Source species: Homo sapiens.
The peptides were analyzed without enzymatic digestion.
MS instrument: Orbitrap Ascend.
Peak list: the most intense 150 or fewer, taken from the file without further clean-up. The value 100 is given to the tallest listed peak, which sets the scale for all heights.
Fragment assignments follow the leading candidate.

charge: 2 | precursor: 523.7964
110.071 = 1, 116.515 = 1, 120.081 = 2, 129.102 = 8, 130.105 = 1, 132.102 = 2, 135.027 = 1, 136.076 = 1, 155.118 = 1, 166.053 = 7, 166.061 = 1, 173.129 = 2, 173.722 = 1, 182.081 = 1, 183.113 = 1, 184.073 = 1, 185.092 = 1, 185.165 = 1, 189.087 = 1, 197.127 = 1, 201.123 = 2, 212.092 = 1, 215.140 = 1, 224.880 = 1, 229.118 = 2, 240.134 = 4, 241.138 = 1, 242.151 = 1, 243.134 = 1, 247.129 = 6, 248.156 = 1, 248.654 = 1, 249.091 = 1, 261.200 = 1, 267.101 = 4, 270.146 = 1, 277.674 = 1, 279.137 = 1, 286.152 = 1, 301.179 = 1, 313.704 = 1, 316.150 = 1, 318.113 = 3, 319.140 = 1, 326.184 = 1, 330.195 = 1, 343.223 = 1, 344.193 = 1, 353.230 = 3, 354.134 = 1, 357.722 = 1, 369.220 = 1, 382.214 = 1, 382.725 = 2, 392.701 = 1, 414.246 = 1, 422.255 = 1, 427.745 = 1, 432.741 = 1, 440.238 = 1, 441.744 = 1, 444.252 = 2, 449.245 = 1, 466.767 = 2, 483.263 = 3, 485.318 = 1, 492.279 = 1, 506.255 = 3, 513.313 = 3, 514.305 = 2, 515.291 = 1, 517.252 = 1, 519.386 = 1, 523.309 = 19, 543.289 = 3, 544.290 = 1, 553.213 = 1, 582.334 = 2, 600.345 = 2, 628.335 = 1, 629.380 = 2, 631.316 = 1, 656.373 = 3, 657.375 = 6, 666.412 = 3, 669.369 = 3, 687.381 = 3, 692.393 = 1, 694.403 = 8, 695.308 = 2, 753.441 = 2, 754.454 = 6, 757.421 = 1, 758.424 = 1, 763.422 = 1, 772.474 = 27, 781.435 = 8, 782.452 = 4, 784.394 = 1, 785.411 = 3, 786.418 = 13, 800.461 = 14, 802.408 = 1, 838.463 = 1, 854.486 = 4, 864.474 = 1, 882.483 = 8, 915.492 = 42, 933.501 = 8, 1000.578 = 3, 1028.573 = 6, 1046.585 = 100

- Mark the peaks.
  132.102: y1 +L; 247.129: y2 +D; 286.152: b2 +RE; 414.246: b3 +K; 513.313: b4 +V; 600.345: b5 +S; 687.381: b6 +S; 344.193: b6²⁺; 800.461: b7 +I; 915.492: b8 +D; 229.118: y2-H2O; 248.156: b4-H2O²⁺; 582.334: b5-H2O; 669.369: b6-H2O; 782.452: b7-H2O; 449.245: b8-H2O²⁺; 485.318: a4; 515.291: precursor-NH3²⁺; 1046.585: precursor; 316.150: int SID

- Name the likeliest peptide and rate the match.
  #1 REKVSSIDL, probability 99%

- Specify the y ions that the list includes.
  y1 and y2.